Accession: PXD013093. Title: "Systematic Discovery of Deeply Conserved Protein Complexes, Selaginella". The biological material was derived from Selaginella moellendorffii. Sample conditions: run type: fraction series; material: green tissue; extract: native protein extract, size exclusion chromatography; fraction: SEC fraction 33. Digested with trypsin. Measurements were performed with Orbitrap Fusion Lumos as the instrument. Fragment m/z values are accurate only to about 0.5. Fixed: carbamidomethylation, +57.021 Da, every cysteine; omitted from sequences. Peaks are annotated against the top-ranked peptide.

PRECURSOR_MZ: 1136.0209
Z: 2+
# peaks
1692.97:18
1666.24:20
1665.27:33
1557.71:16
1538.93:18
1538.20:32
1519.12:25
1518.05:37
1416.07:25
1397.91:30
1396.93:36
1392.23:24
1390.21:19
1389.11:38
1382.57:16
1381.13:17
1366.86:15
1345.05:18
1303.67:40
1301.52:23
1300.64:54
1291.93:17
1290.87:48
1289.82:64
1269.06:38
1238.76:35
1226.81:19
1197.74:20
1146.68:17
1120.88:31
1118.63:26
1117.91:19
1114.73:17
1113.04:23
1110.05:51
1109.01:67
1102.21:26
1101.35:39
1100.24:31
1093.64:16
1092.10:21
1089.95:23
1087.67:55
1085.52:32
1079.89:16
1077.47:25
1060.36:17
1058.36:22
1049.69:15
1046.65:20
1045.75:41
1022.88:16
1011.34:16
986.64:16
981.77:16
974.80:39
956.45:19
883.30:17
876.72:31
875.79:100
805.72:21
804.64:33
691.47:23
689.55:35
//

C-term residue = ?
Lysine, i.e. K.

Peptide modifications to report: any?
Modifications to report: none.

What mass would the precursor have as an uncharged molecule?
2270.027 Da, where the mass equals 2 times (m/z − 1.00728).

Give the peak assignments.
691.47 y6
804.64 y7
875.79 y8
974.80 y9
1045.75 y10
1289.82 y12
1389.11 y13
1518.05 y14
1665.27 y15
1226.81 b11
1396.93 b13
805.72 y7 isotope
876.72 y8 isotope
1046.65 y10 isotope
1290.87 y12 isotope
1390.21 y13 isotope
1397.91 b13 isotope
1519.12 y14 isotope
1666.24 y15 isotope

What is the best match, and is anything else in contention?
SSDGEMFEVDEAVALESQTVK, almost certain

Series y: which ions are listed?
y6, y7, y8, y9, y10, y12, y13, y14 and y15.